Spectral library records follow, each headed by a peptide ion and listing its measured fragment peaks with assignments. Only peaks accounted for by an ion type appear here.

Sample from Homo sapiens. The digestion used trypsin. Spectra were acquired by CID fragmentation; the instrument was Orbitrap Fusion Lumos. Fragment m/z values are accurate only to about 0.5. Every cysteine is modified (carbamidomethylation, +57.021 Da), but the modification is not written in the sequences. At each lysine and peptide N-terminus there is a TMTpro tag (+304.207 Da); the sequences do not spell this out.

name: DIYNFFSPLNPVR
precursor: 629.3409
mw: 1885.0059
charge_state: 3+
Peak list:
348.3 ... 45 y6²⁺
371.3 ... 28 y3
391.8 ... 32 y7²⁺
465.3 ... 37 y8²⁺
485.4 ... 26 y4
533.5 ... 15 b2
538.9 ... 22 y9²⁺
552.9 ... 93 b6²⁺
595.8 ... 18 y10²⁺
623.4 ... 15 precursor-H2O³⁺
695.5 ... 100 y6
758.5 ... 15 b10²⁺
782.5 ... 97 y7
783.3 ... 20 y7+i
810.5 ... 69 b4
811.5 ... 26 b4+i
929.6 ... 61 y8
930.5 ... 25 y8+i
957.5 ... 45 b5
958.6 ... 21 b5+i
1104.7 ... 23 b6
1191.7 ... 26 b7
END
Match probability: 0.99

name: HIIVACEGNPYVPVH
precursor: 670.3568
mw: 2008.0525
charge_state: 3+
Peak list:
334.7 ... 10 b3²⁺
352.2 ... 42 y3
384.3 ... 14 b4²⁺
419.9 ... 7 b5²⁺
442.4 ... 8 b1
451.3 ... 19 y4
555.3 ... 10 b2
564.3 ... 10 b7²⁺
614.5 ... 6 y5
649.9 ... 47 b9²⁺
711.5 ... 29 y6
767.5 ... 7 b4
780.3 ... 16 b11²⁺
829.5 ... 100 b12²⁺
838.5 ... 8 b5
882.6 ... 7 y8
END
Match probability: 0.99